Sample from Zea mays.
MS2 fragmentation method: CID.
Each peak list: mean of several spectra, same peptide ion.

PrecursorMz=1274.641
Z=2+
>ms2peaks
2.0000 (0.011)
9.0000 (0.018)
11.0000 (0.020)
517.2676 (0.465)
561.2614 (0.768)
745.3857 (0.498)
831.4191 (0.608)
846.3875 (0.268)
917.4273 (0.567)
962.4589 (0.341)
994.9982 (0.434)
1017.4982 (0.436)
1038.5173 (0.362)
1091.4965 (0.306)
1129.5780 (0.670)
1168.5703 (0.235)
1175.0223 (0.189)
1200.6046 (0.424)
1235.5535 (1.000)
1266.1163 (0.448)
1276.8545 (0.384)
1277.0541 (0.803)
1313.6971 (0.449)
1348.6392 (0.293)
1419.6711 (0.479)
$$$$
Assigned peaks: 517.2676 [y4]; 831.4191 [y8]; 962.4589 [y9 +M]; 1091.4965 [y10 +E]; 1235.5535 [y12 +GS]; 1348.6392 [y13 +L]; 1419.6711 [y14 +A]; 561.2614 [b5]; 846.3875 [b8 +PTS]; 917.4273 [b9 +A]; 1129.5780 [b11 +VI]; 1200.6046 [b12 +A]; 1313.6971 [b13 +L]; 1266.1163 [prec-NH3^2]
Candidate: LTC(+57.02)VSPTSAVIALGSEMSGGIQDVR, strong, 90%
Modified residues: carbamidomethylation on C3
Calculated monoisotopic mass: 2547.2673 Da
Share of listed intensity explained: 68%
Cleavages seen: 10 of 24